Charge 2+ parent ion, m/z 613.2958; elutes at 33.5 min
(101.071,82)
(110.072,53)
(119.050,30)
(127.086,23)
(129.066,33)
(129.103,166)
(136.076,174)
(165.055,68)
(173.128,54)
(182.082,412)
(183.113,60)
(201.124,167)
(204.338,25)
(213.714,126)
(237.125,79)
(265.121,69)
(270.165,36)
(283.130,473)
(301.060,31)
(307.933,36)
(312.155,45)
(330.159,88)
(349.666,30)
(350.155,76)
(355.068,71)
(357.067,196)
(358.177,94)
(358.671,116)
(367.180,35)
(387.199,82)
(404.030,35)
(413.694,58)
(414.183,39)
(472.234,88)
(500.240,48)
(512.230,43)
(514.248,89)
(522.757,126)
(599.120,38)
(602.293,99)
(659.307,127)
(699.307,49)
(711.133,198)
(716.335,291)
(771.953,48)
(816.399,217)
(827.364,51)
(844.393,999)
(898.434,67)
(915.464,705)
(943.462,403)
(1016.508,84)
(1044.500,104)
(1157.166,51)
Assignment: RTETNGGQVTY
Chance of being right: 99%
Could also be: nothing close
Chemical formula: C50H80N16O20
Theoretical neutral mass: 1224.5735 Da
Precursor mass error: +2.9 ppm
Explained intensity: 76%
Cleavages seen: 7 of 10
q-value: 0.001
Neutral mass: 1224.577 Da
Assignments: 101.071 is imm Q; 136.076 is imm Y; 173.128 is int. VT-28; 182.082 is y1; 183.113 is int. VT-18; 201.124 is int. VT; 265.121 is y2-18; 283.130 is y2; 330.159 is b6^2; 349.666 is b7-18^2; 350.155 is b7-17^2; 358.671 is b7^2; 387.199 is b3; 413.694 is b8-18^2; 414.183 is b8-17^2; 472.234 is b9^2; 514.248 is b10-17^2; 522.757 is b10^2; 602.293 is b5; 659.307 is b6; 699.307 is b7-17; 716.335 is b7; 816.399 is a8; 827.364 is b8-17; 844.393 is b8; 915.464 is a9; 943.462 is b9; 1016.508 is a10; 1044.500 is b10

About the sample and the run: Species: Homo sapiens. Conditions of this sample: extract: MHC class I immunoprecipitated peptides. Peptides analyzed as is, no protease digest. These spectra were measured on orbitrap.